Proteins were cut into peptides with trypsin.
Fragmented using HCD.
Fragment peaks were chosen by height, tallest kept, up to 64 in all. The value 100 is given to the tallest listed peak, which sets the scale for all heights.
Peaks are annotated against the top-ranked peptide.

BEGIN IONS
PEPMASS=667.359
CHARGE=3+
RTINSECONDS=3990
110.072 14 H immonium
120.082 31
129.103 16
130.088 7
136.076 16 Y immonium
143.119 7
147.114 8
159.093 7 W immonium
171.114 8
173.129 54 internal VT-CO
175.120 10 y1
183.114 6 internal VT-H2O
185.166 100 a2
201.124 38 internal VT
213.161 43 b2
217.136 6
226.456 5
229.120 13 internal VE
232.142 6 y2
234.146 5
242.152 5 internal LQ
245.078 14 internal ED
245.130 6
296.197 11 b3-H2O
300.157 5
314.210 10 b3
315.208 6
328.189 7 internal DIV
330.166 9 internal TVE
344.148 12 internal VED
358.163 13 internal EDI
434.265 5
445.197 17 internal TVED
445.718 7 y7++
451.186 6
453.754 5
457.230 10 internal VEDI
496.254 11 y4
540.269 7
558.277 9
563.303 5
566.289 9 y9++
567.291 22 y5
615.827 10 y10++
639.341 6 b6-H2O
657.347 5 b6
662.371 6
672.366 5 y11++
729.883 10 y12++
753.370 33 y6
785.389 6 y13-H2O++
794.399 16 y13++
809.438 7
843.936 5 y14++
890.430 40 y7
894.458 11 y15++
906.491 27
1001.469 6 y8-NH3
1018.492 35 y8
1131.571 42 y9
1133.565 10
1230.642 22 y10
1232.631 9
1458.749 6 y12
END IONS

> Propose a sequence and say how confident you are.
LVTVEDIVLQHWATYGR
Confidence: 99%

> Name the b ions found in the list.
b2, b3 and b6.

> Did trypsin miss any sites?
No.